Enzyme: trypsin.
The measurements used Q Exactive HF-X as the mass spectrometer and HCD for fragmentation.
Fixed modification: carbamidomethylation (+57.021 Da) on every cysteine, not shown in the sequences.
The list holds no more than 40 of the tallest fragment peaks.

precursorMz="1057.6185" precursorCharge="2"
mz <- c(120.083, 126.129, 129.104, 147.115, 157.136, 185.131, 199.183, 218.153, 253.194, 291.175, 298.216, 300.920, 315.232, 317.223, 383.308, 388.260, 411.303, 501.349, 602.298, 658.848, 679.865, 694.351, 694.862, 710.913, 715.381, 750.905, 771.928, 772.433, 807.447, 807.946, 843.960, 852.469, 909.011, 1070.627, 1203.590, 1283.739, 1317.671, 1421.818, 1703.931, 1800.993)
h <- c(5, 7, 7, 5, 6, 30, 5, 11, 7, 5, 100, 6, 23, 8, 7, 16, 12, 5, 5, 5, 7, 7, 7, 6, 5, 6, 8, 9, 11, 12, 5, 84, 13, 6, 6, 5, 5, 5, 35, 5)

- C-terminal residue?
  K, lysine.

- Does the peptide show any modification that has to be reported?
  No, none to report.

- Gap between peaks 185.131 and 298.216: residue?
  Observed difference: 113.085. Matching residue: leucine or isoleucine (L/I). Residue mass: 113.084.

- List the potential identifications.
  AILIPGEHNVENALAAIAVAK - very strong

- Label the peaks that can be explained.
  y1-H2O+ = 129.104, y1+ = 147.115, a2+ = 157.136, b2+ = 185.131, y2+ = 218.153, b3+ = 298.216, y3+ = 317.223, a4+ = 383.308, y4+ = 388.260, b4+ = 411.303, y5+ = 501.349, b13++ = 679.865, y14++ = 710.913, b15++ = 771.928, b15++ 13C = 772.433, b16++ = 807.447, b16++ 13C = 807.946, y17-NH3++ = 843.960, y17++ = 852.469, y18++ = 909.011, y11+ = 1070.627, y13+ = 1283.739, y17+ = 1703.931

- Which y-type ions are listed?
  y1, y2, y3, y4, y5, y11, y13, y14, y17 and y18.